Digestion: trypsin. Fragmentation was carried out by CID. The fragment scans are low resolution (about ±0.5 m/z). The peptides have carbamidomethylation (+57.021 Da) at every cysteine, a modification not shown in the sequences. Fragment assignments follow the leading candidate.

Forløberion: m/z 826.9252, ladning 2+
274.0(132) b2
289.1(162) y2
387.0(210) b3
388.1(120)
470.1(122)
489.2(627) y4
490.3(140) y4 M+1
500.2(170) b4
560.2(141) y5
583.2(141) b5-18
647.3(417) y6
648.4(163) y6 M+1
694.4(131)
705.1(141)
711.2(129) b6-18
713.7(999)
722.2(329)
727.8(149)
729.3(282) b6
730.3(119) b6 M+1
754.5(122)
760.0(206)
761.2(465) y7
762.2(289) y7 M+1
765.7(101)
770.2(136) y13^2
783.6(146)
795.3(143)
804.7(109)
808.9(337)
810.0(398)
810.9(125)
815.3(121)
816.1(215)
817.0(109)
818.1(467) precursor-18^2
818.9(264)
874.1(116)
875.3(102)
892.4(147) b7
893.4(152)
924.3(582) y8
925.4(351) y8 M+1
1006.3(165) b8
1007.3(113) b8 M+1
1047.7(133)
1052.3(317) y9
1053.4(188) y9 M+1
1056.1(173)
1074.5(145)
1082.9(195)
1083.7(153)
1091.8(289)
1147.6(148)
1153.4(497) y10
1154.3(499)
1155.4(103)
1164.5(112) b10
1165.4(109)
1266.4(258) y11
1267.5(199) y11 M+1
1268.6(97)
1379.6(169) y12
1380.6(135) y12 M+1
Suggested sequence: ICILTQYNSASLNR
Assignment confidence: firm, 99%
Could also be: none in contention
Formula: C70H117N21O23S | Calculated mass: 1651.8352 Da | Mass error: +0.4 ppm | Share of listed intensity explained: 52% | Measured neutral mass: 1651.836 Da | Order not fixed by the main ion series: S11-L12, N13-R14